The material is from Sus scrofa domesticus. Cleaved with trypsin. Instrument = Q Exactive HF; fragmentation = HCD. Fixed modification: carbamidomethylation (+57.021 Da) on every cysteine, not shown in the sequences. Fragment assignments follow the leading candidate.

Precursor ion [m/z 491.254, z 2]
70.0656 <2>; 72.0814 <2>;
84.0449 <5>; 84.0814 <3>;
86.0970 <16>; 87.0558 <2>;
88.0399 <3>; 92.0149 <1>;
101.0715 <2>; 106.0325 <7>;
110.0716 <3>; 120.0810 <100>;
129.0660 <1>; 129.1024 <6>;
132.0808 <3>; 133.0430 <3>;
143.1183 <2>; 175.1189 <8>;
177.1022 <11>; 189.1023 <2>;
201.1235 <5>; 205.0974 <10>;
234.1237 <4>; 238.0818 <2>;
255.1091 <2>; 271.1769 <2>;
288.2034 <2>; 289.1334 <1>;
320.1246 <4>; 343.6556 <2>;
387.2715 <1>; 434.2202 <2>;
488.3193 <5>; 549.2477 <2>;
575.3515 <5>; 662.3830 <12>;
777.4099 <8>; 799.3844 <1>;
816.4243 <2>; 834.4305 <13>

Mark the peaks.
y1 +R (175.12) | y2 +L (288.20) | y3 +V (387.27) | y4 +T (488.32) | y5 +S (575.35) | y6 +S (662.38) | y7 +D (777.41) | y8 +G (834.43) | b2 +FG (205.10) | b3 +D (320.12) | y2-17 (271.18) | y8-18 (816.42) | a2 (177.10) | int TV (201.12) | Imm-V (72.08) | Imm-L/I (86.10) | Imm-D (88.04) | Imm-F (120.08)

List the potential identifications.
FGDSSTVLR - secure, 99%

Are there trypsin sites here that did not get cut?
None were missed.

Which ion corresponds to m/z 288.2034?
m/z 288.2034 represents y2, namely the last 2 residues (LR), charge 1+.

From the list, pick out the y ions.
y1, y2, y3, y4, y5, y6, y7 and y8.